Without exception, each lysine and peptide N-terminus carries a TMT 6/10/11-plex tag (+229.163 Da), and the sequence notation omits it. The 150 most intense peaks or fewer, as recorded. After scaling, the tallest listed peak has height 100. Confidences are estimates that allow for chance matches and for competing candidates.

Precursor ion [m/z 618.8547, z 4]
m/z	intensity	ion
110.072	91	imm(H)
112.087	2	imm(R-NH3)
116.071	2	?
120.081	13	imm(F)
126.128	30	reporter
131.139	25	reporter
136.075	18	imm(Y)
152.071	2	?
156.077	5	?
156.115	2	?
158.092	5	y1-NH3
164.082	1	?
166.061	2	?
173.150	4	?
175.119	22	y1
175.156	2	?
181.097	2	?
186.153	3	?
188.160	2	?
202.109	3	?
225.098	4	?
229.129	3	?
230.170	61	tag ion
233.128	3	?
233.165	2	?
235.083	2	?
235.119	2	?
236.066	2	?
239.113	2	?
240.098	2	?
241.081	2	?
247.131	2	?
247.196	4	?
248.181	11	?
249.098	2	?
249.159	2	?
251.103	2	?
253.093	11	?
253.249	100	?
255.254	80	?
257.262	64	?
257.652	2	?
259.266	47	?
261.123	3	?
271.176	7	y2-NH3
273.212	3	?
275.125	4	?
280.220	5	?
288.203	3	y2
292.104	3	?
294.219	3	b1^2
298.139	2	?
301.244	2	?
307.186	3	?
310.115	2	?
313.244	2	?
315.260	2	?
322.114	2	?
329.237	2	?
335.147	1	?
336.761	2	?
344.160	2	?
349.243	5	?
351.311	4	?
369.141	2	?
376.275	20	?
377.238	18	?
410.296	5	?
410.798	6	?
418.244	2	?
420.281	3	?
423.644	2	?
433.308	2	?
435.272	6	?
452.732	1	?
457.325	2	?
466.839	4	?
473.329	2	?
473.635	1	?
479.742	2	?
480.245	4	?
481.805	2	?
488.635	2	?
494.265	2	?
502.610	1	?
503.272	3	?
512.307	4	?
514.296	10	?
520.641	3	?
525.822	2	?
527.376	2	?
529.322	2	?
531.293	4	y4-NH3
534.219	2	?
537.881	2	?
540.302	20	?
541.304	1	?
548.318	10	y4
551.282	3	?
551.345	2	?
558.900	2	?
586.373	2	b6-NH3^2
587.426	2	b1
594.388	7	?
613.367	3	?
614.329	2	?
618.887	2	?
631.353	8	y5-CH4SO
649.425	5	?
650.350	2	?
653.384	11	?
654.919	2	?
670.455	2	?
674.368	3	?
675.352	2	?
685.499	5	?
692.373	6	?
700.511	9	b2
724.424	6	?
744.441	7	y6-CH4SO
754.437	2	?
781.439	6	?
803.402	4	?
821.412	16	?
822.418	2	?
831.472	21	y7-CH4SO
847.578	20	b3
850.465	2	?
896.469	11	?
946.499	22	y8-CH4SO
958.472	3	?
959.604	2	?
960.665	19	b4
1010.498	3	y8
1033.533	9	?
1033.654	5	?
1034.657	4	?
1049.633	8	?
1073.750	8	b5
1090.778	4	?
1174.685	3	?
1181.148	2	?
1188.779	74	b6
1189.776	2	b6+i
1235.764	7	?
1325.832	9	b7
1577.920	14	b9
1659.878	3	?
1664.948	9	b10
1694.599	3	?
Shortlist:
- KLFLLDHHDSIM(+15.99)PYLR (0.80)
- KLFILDHHDSLM(+15.99)PYLR (0.20)
I/L variants: identical fragment masses.
Observed mass: 2471.390 Da

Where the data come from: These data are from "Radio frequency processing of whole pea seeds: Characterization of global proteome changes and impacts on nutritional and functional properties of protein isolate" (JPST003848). In terms of species, the sample is from Lathyrus oleraceus subsp. oleraceus. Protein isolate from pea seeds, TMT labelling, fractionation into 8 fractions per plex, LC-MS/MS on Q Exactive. The sample: material: seed protein isolate. The proteins had been digested by trypsin. Source instrument: Q Exactive.